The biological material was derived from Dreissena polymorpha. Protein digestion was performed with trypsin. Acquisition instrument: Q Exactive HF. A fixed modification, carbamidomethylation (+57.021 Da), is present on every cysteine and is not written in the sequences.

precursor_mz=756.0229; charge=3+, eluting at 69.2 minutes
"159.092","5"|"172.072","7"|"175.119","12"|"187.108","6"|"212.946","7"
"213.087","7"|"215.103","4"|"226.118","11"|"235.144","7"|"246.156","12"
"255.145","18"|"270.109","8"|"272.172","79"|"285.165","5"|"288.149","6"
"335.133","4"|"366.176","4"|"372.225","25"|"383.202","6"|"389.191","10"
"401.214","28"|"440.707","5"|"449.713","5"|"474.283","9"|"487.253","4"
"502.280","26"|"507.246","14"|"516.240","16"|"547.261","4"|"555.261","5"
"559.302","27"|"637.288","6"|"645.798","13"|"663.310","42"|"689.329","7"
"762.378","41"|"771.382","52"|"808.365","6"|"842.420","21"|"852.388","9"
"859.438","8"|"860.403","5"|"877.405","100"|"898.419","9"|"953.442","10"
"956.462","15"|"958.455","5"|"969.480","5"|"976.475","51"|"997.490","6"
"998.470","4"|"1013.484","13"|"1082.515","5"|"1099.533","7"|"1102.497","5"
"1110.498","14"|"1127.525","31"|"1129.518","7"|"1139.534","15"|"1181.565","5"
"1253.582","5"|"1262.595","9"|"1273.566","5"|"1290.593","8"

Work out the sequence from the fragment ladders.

A neutral mass of 2265.047 Da follows from the precursor at m/z 756.0229 with charge 3+.

The y-ion series, read from the C-terminus, with a start of 19.018 (water plus a proton):
y1 175.119: +156.101 = R
y2 272.172: +97.053 = P
y3 401.214: +129.042 = E
y4 516.240: +115.026 = D
y5 663.310: +147.070 = F
y6 762.378: +99.068 = V
y7 877.405: +115.027 = D
y8 976.475: +99.070 = V
y9 1139.534: +163.059 = Y
y10 1253.582: +114.048 = N
Delta (MH+ - last y): 1012.47 = an unread stretch

b ladder, starting at 1.007 for a proton, read from the N-terminus:
b2 288.149: +287.142 = possibly M + R, or T + W (order not shown)
b4 502.280: +214.131 = possibly L/I + T (order not shown)
b5 559.302: +57.022 = G
b7 771.382: +212.080 = possibly D + P (order not shown)
b8 842.420: +71.038 = A
b9 956.462: +114.042 = N
b10 1013.484: +57.022 = G
b11 1127.525: +114.041 = N
b12 1290.593: +163.068 = Y

These singly charged ions give only part of the sequence: [gap 287.142][gap 214.131]G[gap 212.080]ANGNYVDVFDEPR.

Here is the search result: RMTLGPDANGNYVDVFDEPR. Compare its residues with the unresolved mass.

- RM: calculated 287.142, observed 287.142
- TL: calculated 214.132, observed 214.131
- PD: calculated 212.080, observed 212.080
The peptide's calculated mass is 2265.048 Da.

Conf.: 99%
Annotated peaks: {"y(1)+": 175.119, "y(2)+": 272.172, "y(3)+": 401.214, "y(4)+": 516.240, "y(5)+": 663.310, "y(6)+": 762.378, "y(7)+": 877.405, "y(8)+": 976.475, "y(9)+": 1139.534, "y(10)+": 1253.582, "b(2)+": 288.149, "b(4)+": 502.280, "b(5)+": 559.302, "b(7)+": 771.382, "b(8)+": 842.420, "b(9)+": 956.462, "b(10)+": 1013.484, "b(10)++": 507.246, "b(11)+": 1127.525, "b(12)+": 1290.593, "b(12)++": 645.798, "y(2)-NH3+": 255.145, "y(3)-H2O+": 383.202, "y(8)-H2O+": 958.455, "b(11)-NH3+": 1110.498, "b(11)-H2O++": 555.261, "b(12)-NH3+": 1273.566, "b(12)-NH3++": 637.288, "a(4)+": 474.283, "a(11)+": 1099.533, "a(12)+": 1262.595, "int(NG)": 172.072, "int(VD-CO)": 187.108, "int(PD)": 213.087, "int(VD)": 215.103, "int(GPD)": 270.109, "int(GNY)": 335.133}